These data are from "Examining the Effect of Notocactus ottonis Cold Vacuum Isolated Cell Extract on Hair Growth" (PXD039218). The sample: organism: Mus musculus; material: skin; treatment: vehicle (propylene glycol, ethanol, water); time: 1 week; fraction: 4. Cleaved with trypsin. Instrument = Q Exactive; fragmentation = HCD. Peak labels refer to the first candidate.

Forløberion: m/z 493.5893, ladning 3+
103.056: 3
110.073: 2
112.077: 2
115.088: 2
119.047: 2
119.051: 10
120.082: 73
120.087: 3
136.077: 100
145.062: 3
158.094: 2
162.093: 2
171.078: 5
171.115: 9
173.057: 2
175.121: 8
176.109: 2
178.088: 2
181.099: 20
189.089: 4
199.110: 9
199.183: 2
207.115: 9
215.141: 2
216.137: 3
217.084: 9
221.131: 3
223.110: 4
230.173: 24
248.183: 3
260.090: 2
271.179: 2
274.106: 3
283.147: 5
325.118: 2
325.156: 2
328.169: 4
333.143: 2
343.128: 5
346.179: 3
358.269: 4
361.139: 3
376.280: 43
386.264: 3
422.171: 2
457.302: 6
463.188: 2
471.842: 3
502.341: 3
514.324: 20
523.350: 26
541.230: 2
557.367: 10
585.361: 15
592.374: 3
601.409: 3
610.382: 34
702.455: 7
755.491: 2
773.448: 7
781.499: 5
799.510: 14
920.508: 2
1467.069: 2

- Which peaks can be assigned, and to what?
  120.082 Imm-F; 136.077 Imm-Y; 145.062 int(GS); 171.115 int(PT-CO); 173.057 int(DG); 181.099 int(PT-H2O); 189.089 a2; 199.110 int(PT); 217.084 b2; 230.173 cleaved tag; 260.090 int(DGS); 274.106 b3; 328.169 int(PTF-H2O); 333.143 a4; 343.128 b4-H2O; 346.179 int(PTF); 358.269 y1-H2O; 361.139 b4; 376.280 y1; 523.350 y2; 541.230 b6-H2O; 592.374 y3-H2O; 610.382 y3; 773.448 y4; 920.508 y5

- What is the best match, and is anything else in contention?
  TDGSPTFYSFK(tmt) - high, 99%

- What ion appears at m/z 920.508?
  Assignment for m/z 920.508: y5, i.e. the last 5 residues (FYSFK), charge 1+.

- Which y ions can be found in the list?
  y1, y2, y3, y4 and y5.